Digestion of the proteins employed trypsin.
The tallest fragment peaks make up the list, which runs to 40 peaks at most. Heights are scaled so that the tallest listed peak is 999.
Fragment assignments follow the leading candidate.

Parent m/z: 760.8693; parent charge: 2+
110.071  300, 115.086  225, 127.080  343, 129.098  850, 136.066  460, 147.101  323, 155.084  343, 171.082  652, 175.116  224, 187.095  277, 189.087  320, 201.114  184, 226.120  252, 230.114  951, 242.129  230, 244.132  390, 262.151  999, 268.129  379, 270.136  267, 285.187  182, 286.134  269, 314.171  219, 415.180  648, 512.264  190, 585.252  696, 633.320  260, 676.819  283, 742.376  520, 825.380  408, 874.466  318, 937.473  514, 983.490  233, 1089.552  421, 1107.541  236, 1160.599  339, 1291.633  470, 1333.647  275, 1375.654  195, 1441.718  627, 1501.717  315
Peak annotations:
633.32 → y6
874.47 → y8
1089.55 → y10
1160.60 → y11
1291.63 → y12
230.11 → b2
Plausible peptides:
1. TQMASQLQSAEAQK	probable
Chemical formula: C61H105N19O24S
Precursor error: -3.9 ppm
Explained intensity: 18%
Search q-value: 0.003
Order not fixed by the main ion series: T1-Q2, S5-Q6, L7-Q8, S9-K14